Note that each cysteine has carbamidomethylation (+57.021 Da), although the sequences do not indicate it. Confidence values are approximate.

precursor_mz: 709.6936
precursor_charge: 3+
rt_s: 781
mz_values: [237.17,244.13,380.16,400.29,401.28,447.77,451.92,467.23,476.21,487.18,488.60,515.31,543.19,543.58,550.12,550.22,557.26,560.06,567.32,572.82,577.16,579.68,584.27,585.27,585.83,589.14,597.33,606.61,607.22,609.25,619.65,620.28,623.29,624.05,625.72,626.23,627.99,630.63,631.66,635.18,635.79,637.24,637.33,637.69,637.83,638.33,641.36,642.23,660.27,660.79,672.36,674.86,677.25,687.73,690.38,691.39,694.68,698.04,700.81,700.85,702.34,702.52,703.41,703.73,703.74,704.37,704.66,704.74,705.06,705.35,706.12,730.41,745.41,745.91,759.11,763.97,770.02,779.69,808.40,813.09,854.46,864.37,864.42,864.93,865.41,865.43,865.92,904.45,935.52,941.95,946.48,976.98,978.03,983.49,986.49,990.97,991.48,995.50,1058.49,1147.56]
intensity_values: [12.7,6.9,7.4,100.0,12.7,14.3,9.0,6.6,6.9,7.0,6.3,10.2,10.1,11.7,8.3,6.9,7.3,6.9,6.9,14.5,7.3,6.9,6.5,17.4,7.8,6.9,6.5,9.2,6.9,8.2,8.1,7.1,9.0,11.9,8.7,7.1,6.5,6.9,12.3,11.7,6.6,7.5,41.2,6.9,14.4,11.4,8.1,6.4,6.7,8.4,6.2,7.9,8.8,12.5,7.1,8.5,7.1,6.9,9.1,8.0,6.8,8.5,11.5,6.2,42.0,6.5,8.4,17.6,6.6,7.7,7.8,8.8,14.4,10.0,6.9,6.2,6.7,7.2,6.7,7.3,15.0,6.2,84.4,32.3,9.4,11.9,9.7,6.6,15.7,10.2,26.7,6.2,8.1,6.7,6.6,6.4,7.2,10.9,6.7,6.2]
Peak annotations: b2 237.17, y4 400.29, y4 13C 401.28, b8++ 447.77, y5 515.31, b10++ 572.82, b6-H2O 620.28, b11++ 637.33, precursor-H2O+++ 703.74, y13++ 745.41, y8 854.46, b15++ 864.42, b17++ 941.95, y9 983.49, b18++ 990.97, y18++ 995.50
Sequences that fit:
  HVANTDKKSYEPLEDPGVK - 0.99
Mods: none | Chemical formula: C93H147N25O32 | Share of listed intensity explained: 35% | Backbone bonds with an ion: 10 of 18 | Source protein: Transaldolase (TALDO1, P37837) | Species: Homo sapiens | Measured neutral mass: 2126.059 Da | Residues whose order the peaks leave open: A3-D6, S9-Y10, P12-E14, P16-G17

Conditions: The sample material stems from Homo sapiens. Sample details: material: neural retina; clinical group: healthy (no visual impairment). The sample was digested using chymotrypsin. The spectra were recorded on timsTOF Pro 2. Expect fragment mass errors of up to 0.5 m/z.